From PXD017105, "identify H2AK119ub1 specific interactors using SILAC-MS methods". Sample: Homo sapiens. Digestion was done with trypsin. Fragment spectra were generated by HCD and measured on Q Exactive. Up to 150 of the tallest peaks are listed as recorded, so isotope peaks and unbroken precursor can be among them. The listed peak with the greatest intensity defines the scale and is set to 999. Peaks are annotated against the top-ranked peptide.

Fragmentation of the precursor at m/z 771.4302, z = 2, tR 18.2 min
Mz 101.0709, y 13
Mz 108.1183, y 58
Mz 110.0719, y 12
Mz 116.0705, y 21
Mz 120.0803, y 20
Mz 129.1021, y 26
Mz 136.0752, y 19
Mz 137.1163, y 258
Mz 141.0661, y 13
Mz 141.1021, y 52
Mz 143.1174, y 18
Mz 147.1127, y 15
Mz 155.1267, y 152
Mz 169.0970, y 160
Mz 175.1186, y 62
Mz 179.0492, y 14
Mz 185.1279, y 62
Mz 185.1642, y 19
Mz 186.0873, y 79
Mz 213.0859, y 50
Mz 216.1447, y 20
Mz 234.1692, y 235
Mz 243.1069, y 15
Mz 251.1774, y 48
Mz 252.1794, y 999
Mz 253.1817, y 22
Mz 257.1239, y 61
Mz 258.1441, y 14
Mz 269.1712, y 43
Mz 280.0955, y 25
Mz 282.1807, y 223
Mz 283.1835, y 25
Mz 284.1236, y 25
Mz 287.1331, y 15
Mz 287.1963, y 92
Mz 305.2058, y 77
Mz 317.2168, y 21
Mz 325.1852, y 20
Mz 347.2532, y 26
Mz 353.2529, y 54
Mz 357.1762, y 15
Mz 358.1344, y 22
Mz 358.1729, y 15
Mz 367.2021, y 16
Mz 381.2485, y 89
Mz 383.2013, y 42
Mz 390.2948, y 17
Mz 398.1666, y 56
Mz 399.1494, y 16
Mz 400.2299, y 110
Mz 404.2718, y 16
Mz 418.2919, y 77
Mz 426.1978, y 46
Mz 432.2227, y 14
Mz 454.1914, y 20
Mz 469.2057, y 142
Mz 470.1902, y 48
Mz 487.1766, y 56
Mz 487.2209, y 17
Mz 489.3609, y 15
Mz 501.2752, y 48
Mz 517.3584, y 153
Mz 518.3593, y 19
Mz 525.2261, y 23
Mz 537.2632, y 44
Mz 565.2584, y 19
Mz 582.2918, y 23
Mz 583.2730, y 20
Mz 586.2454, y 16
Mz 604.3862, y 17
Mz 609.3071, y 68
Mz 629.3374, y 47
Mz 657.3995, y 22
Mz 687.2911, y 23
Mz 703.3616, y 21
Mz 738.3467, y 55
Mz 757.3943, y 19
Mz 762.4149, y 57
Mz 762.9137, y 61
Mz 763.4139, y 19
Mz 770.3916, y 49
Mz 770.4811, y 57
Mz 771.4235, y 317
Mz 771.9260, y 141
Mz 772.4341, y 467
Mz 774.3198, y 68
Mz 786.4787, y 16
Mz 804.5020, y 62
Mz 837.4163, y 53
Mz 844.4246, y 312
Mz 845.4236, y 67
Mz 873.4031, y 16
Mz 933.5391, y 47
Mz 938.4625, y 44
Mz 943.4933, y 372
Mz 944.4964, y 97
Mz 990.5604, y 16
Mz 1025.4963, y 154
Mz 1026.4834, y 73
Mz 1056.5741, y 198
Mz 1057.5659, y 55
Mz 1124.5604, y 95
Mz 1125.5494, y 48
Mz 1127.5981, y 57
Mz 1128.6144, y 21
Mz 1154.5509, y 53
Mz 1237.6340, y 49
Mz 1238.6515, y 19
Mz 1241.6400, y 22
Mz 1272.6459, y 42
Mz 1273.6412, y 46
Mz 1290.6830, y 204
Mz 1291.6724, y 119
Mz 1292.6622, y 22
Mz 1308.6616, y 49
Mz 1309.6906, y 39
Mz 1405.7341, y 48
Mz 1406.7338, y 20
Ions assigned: 155.1267 y1, 252.1794 y2, 367.2021 y3, 609.3071 y6, 738.3467 y7, 837.4163 y8, 938.4625 y9, 1025.4963 y10, 1124.5604 y11, 1237.6340 y12, 1308.6616 y13, 1405.7341 y14, 703.3616 y14^2, 234.1692 b2, 305.2058 b3, 418.2919 b4, 517.3584 b5, 604.3862 b6, 804.5020 b8, 933.5391 b9, 990.5604 b10, 1290.6830 b13, 137.1163 y1-H2O, 287.1963 b3-H2O, 786.4787 b8-H2O, 1272.6459 b13-H2O, 1273.6412 b13-NH3, 390.2948 a4, 489.3609 a5, 762.4149 precursor-H2O^2, 762.9137 precursor-NH3^2, 771.4235 precursor^2, 141.1021 int PA-CO, 169.0970 int PA, 185.1279 int AL, 186.0873 int GQ, 213.0859 int DP, 243.1069 int GGQ, 282.1807 int PAL, 358.1344 int GGQD, 381.2485 int PALV, 398.1666 int GQDP, 101.0709 immonium Q, 253.1817 y2+i, 283.1835 int PAL+i, 518.3593 b5+i, 763.4139 precursor-NH3^2+i, 771.9260 precursor^2+i, 1406.7338 y14+i
Possible sequences: {"K[+8.0142]PALVSTVEGGQDPK[+8.0142]": 0.99}
Chemical formula: C54[13C]12H112N14[15N]4O23
Calculated monoisotopic mass: 1540.8432 Da
Error: +1.7 ppm
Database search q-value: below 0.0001
Organism: Homo sapiens